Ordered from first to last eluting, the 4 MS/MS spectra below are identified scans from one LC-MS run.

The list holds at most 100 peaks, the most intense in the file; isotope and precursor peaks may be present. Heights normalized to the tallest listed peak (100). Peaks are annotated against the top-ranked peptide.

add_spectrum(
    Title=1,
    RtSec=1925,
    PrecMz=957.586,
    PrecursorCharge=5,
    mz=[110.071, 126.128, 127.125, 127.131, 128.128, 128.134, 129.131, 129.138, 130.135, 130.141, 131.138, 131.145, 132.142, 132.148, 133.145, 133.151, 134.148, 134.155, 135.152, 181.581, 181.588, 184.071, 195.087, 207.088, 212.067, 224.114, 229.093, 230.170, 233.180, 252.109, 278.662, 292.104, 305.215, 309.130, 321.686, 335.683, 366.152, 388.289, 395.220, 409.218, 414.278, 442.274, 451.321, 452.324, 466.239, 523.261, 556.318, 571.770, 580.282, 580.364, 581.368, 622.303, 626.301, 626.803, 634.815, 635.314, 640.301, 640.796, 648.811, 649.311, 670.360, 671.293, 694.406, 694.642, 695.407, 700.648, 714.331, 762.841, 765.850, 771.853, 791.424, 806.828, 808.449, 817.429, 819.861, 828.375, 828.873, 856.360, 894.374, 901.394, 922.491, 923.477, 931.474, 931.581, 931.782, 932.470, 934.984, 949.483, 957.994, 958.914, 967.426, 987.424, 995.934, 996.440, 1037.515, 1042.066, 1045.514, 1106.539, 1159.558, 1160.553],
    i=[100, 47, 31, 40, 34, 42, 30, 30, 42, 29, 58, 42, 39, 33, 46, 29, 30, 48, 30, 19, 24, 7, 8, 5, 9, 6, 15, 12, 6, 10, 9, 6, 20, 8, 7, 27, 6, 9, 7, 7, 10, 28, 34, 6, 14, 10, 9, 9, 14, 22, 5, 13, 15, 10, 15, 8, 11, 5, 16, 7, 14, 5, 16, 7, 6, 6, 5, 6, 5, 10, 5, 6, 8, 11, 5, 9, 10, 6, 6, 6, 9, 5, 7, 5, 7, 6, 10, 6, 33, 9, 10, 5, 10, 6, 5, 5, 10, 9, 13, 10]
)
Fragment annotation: 451.32 y1, 580.36 y2, 694.41 y3, 808.45 y4, 922.49 y5, 1037.52 y6, 671.29 y8 2+, 442.27 b1, 556.32 b2, 278.66 b2 2+, 670.36 b3, 335.68 b3 2+, 817.43 b4, 409.22 b4 2+, 931.47 b5, 466.24 b5 2+, 1045.51 b6, 523.26 b6 2+, 1159.56 b7, 580.28 b7 2+, 648.81 b8 2+, 714.33 b9 2+, 828.38 b11 2+, 791.42 y4-NH3, 1106.54 y7-H3PO4, 622.30 y8-H3PO4 2+, 571.77 b7-NH3 2+, 640.30 b8-NH3 2+, 762.84 b10-NH3 2+, 819.86 b11-NH3 2+, 901.39 b12-NH3 2+, 414.28 a1, 195.09 internal-GH, 224.11 internal-NH-CO, 229.09 internal-NN, 252.11 internal-NH, 309.13 internal-NGH, 366.15 internal-NNH, 110.07 immonium H, 305.22 whole tag, 126.13 reporter, 127.13 reporter, 127.13 reporter, 128.13 reporter, 128.13 reporter, 129.13 reporter, 129.14 reporter, 130.14 reporter, 130.14 reporter, 131.14 reporter, 131.15 reporter, 132.14 reporter, 132.15 reporter, 133.15 reporter, 133.15 reporter, 134.15 reporter, 134.16 reporter, 135.15 reporter, 452.32 y1 M+1, 581.37 y2 M+1, 649.31 b8 2+ M+1, 695.41 y3 M+1, 828.87 b11 2+ M+1, 932.47 b5 M+1, 1160.55 b7 M+1
Candidates, best first:
* [TMTpro]-HNNFNNNHMNNYNGHNNNNNDDDDNGDHS[Phospho]DNNNEK[TMTpro] 0.99
Theoretical neutral mass: 4782.9030 Da
Source protein: E3 ubiquitin-protein ligase CHIP (PF3D7_0707700, Q8IC12)

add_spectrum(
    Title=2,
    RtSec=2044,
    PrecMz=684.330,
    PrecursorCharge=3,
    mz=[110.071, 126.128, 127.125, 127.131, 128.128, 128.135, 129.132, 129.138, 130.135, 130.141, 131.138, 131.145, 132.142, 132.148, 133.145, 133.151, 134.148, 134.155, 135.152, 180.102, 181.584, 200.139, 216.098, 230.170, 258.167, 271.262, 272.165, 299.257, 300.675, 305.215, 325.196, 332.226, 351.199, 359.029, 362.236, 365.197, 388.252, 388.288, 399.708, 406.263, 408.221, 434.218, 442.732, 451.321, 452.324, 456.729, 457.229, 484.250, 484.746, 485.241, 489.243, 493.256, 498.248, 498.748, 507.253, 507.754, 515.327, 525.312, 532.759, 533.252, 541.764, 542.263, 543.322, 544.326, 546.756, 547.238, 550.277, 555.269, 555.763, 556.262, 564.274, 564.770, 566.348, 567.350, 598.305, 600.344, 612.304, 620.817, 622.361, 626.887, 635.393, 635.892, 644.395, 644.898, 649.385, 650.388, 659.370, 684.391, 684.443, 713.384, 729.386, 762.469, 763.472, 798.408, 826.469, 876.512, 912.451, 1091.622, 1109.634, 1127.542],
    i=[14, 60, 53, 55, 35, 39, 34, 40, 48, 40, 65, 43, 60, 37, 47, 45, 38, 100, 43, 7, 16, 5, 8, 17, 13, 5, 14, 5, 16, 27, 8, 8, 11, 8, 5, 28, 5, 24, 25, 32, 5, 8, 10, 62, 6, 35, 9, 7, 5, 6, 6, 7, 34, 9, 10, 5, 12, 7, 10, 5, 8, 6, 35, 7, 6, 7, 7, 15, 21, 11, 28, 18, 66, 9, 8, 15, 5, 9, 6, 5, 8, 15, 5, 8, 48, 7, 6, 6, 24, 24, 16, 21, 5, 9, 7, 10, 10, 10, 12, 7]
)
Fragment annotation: 451.32 y1, 566.35 y2, 713.38 y3, 826.47 y4, 406.26 b1, 543.32 b2, 272.17 b2 2+, 600.34 b3, 300.68 b3 2+, 729.39 b4, 365.20 b4 2+, 649.39 y3-CH4SO, 762.47 y4-CH4SO, 876.51 y5-CH4SO, 525.31 b2-H2O, 798.41 b5-H3PO4, 399.71 b5-H3PO4 2+, 912.45 b6-H3PO4, 456.73 b6-H3PO4 2+, 507.25 b7-H3PO4 2+, 547.24 b7-H2O 2+, 1127.54 b8-H3PO4, 564.27 b8-H3PO4 2+, 620.82 b9-H3PO4 2+, 515.33 a2, 216.10 internal-NT, 110.07 immonium H, 305.22 whole tag, 126.13 reporter, 127.13 reporter, 127.13 reporter, 128.13 reporter, 128.14 reporter, 129.13 reporter, 129.14 reporter, 130.14 reporter, 130.14 reporter, 131.14 reporter, 131.15 reporter, 132.14 reporter, 132.15 reporter, 133.15 reporter, 133.15 reporter, 134.15 reporter, 134.16 reporter, 135.15 reporter, 452.32 y1 M+1, 457.23 b6-H3PO4 2+ M+1, 507.75 b7-H3PO4 2+ M+1, 544.33 b2 M+1, 567.35 y2 M+1, 650.39 y3-CH4SO M+1, 763.47 y4-CH4SO M+1
Candidates, best first:
* [TMTpro]-THGES[Phospho]NTNLM[Oxidation]DK[TMTpro] 0.98
Theoretical neutral mass: 2049.9688 Da
Source protein: PUB domain-containing protein, putative (PF3D7_0813500, Q8IAX1)

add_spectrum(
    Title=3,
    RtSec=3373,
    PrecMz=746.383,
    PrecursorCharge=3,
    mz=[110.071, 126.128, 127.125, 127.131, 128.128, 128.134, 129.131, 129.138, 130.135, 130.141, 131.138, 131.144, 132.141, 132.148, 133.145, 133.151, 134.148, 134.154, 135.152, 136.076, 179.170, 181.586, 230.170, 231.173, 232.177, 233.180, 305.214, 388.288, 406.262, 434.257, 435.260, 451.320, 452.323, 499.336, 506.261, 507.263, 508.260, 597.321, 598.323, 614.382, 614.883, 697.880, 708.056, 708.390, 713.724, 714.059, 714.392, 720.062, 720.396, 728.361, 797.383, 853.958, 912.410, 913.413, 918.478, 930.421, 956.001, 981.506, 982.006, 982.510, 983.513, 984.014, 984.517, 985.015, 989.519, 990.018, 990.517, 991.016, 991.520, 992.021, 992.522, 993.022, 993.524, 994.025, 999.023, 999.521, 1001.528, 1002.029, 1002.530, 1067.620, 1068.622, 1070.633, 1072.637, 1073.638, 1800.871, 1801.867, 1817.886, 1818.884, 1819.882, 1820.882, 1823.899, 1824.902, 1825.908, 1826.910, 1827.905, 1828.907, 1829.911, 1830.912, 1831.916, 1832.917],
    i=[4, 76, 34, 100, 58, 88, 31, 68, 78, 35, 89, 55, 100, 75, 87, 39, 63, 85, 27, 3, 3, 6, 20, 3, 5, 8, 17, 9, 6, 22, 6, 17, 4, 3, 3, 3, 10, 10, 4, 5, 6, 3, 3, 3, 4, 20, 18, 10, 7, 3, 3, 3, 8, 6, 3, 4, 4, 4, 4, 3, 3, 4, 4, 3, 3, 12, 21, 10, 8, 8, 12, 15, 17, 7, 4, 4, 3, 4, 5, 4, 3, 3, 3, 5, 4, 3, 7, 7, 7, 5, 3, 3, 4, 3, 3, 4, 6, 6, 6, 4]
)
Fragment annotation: 451.32 y1, 499.34 y3 2+, 614.38 y5 2+, 434.26 b1, 597.32 b2, 728.36 b3, 797.38 b4-H3PO4, 912.41 b5-H3PO4, 406.26 a1, 713.72 prec-H3PO4 3+, 136.08 immonium Y, 305.21 whole tag, 126.13 reporter, 127.13 reporter, 127.13 reporter, 128.13 reporter, 128.13 reporter, 129.13 reporter, 129.14 reporter, 130.14 reporter, 130.14 reporter, 131.14 reporter, 131.14 reporter, 132.14 reporter, 132.15 reporter, 133.15 reporter, 133.15 reporter, 134.15 reporter, 134.15 reporter, 135.15 reporter, 435.26 b1 M+1, 452.32 y1 M+1, 598.32 b2 M+1, 614.88 y5 2+ M+1, 913.41 b5-H3PO4 M+1
Candidates, best first:
* [TMTpro]-EYMS[Phospho]DTENK[TMTpro]K[TMTpro] 0.98
Theoretical neutral mass: 2236.1268 Da
Source protein: F-box domain-containing protein (PF3D7_0619700, C6KT37)

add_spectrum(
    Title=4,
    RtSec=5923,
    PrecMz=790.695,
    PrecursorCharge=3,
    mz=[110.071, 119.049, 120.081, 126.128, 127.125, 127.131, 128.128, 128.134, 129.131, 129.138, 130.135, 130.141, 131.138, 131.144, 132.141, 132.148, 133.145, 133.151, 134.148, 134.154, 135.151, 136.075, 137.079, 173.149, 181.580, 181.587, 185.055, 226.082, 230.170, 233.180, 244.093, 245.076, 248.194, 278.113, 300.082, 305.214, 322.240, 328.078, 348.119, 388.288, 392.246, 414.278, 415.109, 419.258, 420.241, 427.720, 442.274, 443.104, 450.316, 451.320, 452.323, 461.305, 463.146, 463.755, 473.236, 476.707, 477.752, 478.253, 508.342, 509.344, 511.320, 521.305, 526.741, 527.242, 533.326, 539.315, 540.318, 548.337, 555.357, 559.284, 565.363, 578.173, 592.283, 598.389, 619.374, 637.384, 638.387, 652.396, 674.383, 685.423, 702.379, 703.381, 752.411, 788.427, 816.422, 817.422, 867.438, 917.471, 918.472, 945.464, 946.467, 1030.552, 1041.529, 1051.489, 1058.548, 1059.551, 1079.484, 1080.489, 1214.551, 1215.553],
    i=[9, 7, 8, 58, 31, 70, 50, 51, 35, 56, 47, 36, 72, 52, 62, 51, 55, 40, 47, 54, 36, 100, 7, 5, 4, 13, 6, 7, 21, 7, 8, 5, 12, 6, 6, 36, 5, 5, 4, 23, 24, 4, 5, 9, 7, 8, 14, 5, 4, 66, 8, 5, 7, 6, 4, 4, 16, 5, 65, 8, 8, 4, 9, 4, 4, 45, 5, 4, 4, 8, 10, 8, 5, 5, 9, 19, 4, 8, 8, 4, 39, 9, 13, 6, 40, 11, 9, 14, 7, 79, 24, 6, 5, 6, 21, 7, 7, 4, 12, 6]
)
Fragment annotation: 451.32 y1, 508.34 y2, 637.38 y3, 752.41 y4, 867.44 y5, 392.25 b1, 539.32 b2, 702.38 b3, 816.42 b4, 945.46 b5, 1058.55 b6, 619.37 y3-H2O, 1051.49 y7-H3PO4, 1214.55 y8-H3PO4, 521.31 b2-H2O, 1041.53 b6-NH3, 511.32 a2, 674.38 a3, 788.43 a4, 917.47 a5, 1030.55 a6, 226.08 internal-NE-H2O, 244.09 internal-NE, 245.08 internal-DE, 278.11 internal-YN, 120.08 immonium F, 136.08 immonium Y, 305.21 whole tag, 126.13 reporter, 127.13 reporter, 127.13 reporter, 128.13 reporter, 128.13 reporter, 129.13 reporter, 129.14 reporter, 130.14 reporter, 130.14 reporter, 131.14 reporter, 131.14 reporter, 132.14 reporter, 132.15 reporter, 133.15 reporter, 133.15 reporter, 134.15 reporter, 134.15 reporter, 135.15 reporter, 137.08 immonium Y M+1, 452.32 y1 M+1, 509.34 y2 M+1, 540.32 b2 M+1, 638.39 y3 M+1, 703.38 b3 M+1, 817.42 b4 M+1, 918.47 a5 M+1, 946.47 b5 M+1, 1059.55 b6 M+1, 1215.55 y8-H3PO4 M+1
Candidates, best first:
* [TMTpro]-SFYNEIYS[Phospho]DDDEGK[TMTpro] 0.99
Theoretical neutral mass: 2369.0597 Da
Source protein: DNA endonuclease activator Ctp1 C-terminal domain-containing protein (PF3D7_1031300, Q8IJ92)

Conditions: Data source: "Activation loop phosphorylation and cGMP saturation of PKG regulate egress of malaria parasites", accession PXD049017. organism=Plasmodium falciparum 3D7. The protease used was trypsin. The instrument in this experiment was Orbitrap Eclipse; ions were fragmented by HCD.